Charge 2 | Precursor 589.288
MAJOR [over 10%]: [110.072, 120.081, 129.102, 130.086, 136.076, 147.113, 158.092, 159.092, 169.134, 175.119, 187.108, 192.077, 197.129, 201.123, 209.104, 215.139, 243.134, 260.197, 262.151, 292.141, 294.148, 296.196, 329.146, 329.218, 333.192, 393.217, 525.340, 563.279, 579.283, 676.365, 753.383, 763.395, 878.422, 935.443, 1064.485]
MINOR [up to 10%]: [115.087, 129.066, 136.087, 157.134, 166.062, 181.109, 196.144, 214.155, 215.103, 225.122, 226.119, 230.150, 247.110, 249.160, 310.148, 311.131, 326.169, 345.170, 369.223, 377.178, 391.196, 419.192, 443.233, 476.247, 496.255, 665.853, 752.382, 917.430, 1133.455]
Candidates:
#1 LEGDSLSVDSR: high, 99%
Mods: none
Elemental formula: C47H80N14O21
Theoretical neutral mass: 1176.5622 Da
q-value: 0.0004
Cleavage: one end was not made by the enzyme
Labelled peaks: y1-NH3 = 158.092 | y1 = 175.119 | internal-SV = 187.108 | internal-SL = 201.123 | internal-VD = 215.103 | a2 = 215.139 | b2-H2O = 225.122 | b2 = 243.134 | y2 = 262.151 | y3 = 377.178 | y4 = 476.247 | y5 = 563.279 | y6 = 676.365 | y7 = 763.395 | y8 = 878.422 | y9-H2O = 917.430 | y9 = 935.443 | y10 = 1064.485

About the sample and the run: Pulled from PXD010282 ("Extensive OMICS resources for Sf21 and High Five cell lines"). Organisms in this study: Spodoptera frugiperda and Trichoplusia ni. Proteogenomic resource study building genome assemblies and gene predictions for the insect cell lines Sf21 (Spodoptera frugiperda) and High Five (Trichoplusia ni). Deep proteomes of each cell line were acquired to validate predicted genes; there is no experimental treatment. The protease here was trypsin. Fragments with a clear isotope pattern were recalculated as singly charged ions.